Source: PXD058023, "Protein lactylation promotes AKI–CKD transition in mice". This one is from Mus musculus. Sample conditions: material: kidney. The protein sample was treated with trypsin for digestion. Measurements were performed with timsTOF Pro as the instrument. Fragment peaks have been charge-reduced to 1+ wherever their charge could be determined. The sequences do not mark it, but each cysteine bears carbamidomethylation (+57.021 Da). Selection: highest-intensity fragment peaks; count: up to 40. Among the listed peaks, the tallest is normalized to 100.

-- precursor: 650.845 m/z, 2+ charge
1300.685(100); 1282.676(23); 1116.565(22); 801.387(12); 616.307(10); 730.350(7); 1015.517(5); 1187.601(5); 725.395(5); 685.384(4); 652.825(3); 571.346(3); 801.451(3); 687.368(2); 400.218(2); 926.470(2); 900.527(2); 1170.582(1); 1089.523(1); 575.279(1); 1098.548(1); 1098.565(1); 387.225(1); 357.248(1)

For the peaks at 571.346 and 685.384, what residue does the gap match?
Delta = 114.038; match: asparagine (N) (residue mass 114.043).

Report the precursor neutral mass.
Result 1299.675 Da; calc: (m/z − 1.00728) × 2.

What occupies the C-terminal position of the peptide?
Lysine, i.e. K.

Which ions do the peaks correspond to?
616.31 (y5) | 730.35 (y6) | 801.39 (y7) | 1015.52 (y8) | 1116.57 (y9) | 1187.60 (y10) | 571.35 (b5) | 685.38 (b6) | 1098.57 (y9-H2O) | 1170.58 (y10-NH3) | 1300.69 (precursor) | 387.23 (internal-ATK[+86.0368]) | 400.22 (internal-K[+86.0368]AN)

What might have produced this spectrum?
IATK[+86.0368]ANPWEGK
Assignment confidence: probable, 90%

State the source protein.
Aflatoxin B1 aldehyde reductase member 2 (Akr7a2, Q8CG76), residues 110 to 120.